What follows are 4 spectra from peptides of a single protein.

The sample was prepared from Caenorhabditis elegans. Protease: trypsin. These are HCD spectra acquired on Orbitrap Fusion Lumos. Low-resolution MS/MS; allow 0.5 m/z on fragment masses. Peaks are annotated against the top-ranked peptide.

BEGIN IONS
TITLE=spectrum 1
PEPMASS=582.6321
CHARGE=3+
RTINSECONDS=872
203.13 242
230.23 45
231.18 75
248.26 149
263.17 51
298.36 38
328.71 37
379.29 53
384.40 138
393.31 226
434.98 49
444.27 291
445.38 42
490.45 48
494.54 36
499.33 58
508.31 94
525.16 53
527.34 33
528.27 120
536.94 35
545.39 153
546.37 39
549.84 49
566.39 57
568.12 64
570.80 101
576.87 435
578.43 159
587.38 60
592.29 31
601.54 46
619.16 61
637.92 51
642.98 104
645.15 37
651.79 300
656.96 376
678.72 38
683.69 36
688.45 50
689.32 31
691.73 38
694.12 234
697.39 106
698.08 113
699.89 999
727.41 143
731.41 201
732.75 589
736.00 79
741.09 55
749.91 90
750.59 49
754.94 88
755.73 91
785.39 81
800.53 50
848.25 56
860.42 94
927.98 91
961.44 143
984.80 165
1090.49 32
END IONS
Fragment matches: 230.23 = y2-H2O, 231.18 = y2-NH3, 248.26 = y2, 328.71 = b7 2+, 384.40 = b8-H2O 2+, 393.31 = b8 2+, 444.27 = y4, 445.38 = y4 isotope, 508.31 = b10 2+, 527.34 = y5-H2O, 528.27 = b6, 545.39 = y5, 546.37 = y5 isotope, 576.87 = prec-H2O 3+, 592.29 = b11-H2O 2+, 642.98 = b12-H2O 2+, 651.79 = b12 2+, 731.41 = y6, 749.91 = b14 2+, 785.39 = b8, 860.42 = y7, 961.44 = y8, 1090.49 = y9
Hits:
* AGRGGEKETEWTPVTK (prob. 99%)

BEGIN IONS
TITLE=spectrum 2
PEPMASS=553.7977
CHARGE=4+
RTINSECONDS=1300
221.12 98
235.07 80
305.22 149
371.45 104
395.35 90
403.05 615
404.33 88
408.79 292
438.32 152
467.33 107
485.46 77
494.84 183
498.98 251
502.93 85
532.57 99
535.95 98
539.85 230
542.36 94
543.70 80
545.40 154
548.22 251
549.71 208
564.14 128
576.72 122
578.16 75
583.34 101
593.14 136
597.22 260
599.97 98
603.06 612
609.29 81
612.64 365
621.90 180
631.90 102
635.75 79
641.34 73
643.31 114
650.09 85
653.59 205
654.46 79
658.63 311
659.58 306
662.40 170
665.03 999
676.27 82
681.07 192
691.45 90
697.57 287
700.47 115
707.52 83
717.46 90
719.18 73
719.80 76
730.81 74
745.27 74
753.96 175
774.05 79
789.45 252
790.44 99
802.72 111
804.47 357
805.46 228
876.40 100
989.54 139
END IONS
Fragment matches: 221.12 = b2, 305.22 = y3, 395.35 = y7 2+, 404.33 = y4, 408.79 = y11 3+ or b11 3+, 543.70 = b10 2+, 564.14 = y10 2+, 578.16 = b5, 603.06 = y17 3+, 612.64 = y11 2+ or b11 2+, 665.03 = y18 3+, 697.57 = y13 2+, 719.18 = y19 3+, 753.96 = y14 2+, 789.45 = y7, 790.44 = y7 isotope, 876.40 = b8, 989.54 = y9 or b9
Hits:
* GYWGNKIGLPHTVPC(+57.02)KVTGK (prob. 99%)

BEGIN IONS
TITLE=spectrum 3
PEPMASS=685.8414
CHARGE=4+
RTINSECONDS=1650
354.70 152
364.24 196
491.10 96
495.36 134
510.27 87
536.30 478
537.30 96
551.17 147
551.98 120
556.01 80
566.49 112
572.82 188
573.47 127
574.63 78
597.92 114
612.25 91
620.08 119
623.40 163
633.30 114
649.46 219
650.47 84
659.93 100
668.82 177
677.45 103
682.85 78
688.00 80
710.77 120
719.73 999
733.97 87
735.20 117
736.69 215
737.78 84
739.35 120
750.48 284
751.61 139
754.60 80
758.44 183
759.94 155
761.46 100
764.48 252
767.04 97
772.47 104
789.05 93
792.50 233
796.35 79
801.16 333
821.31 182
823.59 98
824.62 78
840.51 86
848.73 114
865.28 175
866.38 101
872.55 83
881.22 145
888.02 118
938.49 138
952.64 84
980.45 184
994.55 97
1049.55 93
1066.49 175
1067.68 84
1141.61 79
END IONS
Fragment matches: 364.24 = b3, 495.36 = b4, 536.30 = y5, 537.30 = y5 isotope, 566.49 = b5, 623.40 = b6, 633.30 = y13 2+, 649.46 = y6, 650.47 = y6 isotope, 668.82 = y14 2+, 719.73 = y15 2+, 750.48 = y7, 751.61 = y7 isotope, 801.16 = y16 2+, 821.31 = y8, 881.22 = y17 2+, 938.49 = y18 2+, 980.45 = b9, 1049.55 = y11-NH3, 1066.49 = y11, 1067.68 = y11 isotope
Hits:
* LLHMAGIEDC(+57.02)YTAAKGSTATLGNFAK (prob. 99%)

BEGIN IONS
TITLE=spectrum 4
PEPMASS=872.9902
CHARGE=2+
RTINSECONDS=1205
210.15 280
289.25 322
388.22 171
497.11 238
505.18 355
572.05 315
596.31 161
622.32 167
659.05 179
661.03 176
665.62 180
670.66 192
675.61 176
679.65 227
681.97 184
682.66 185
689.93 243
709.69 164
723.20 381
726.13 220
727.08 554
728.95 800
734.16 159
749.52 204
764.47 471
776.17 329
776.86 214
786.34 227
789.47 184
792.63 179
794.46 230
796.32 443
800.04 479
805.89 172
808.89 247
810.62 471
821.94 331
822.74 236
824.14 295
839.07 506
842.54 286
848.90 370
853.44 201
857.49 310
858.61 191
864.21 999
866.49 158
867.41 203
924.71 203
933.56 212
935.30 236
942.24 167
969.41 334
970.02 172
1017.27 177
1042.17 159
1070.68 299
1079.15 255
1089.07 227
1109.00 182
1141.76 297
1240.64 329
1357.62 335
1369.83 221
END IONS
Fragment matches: 289.25 = y3, 388.22 = y4, 505.18 = b4, 572.05 = y6, 728.95 = b14 2+, 749.52 = y15 2+, 764.47 = b15 2+, 776.17 = b7, 800.04 = b16 2+, 864.21 = prec-H2O 2+, 942.24 = b9-H2O, 969.41 = y10, 1070.68 = y11, 1141.76 = y12, 1240.64 = y13, 1357.62 = b13, 1369.83 = y14
Hits:
* C(+57.02)SKEVATAIRGAIVAAK (prob. 99%)

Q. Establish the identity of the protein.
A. Small ribosomal subunit protein uS5 (rps-2, P51403).

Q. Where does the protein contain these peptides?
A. AGRGGEKETEWTPVTK (47-62), CSKEVATAIRGAIVAAK (139-155), GYWGNKIGLPHTVPCKVTGK (164-183), LLHMAGIEDCYTAAKGSTATLGNFAK (209-234).

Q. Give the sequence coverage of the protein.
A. 29% of the protein: 79 of 272 residues.